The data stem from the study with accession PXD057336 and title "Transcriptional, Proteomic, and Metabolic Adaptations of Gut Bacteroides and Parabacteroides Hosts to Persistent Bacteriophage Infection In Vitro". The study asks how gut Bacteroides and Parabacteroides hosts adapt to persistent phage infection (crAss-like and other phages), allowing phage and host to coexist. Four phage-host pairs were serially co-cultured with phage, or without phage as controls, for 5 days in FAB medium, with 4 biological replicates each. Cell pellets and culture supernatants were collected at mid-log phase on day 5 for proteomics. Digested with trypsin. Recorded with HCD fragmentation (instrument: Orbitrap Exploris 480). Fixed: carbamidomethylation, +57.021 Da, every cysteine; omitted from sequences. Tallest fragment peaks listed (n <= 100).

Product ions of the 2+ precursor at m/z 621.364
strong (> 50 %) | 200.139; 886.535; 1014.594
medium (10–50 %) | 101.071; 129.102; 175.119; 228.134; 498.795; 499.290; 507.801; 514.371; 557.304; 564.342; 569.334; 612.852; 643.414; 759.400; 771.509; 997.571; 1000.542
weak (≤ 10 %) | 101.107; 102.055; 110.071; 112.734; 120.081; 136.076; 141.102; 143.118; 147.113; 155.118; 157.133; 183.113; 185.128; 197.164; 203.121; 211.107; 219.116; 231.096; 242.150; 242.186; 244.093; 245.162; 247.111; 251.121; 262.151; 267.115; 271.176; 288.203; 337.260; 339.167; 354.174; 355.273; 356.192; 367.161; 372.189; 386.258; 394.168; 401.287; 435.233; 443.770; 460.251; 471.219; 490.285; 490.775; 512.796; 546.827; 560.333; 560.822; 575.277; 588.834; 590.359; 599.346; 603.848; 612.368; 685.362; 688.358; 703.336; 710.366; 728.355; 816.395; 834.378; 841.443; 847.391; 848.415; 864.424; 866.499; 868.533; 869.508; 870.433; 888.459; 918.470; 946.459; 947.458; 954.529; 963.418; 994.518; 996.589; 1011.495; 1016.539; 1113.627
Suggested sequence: KIIQALDGVER, near certain, 99%
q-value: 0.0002 | Order not fixed by the main ion series: G8-E10
Marked peaks: 612.852 = p-NH3++; 1000.542 = y9; 175.119 = y1; 101.071 = imm. Q; 759.400 = y7; 460.251 = y4; 1113.627 = y10; 688.358 = y6; 870.433 = y8-NH3; 242.186 = b2; 575.277 = y5; 355.273 = b3; 101.107 = a1; 102.055 = imm. E; 337.260 = b3-H2O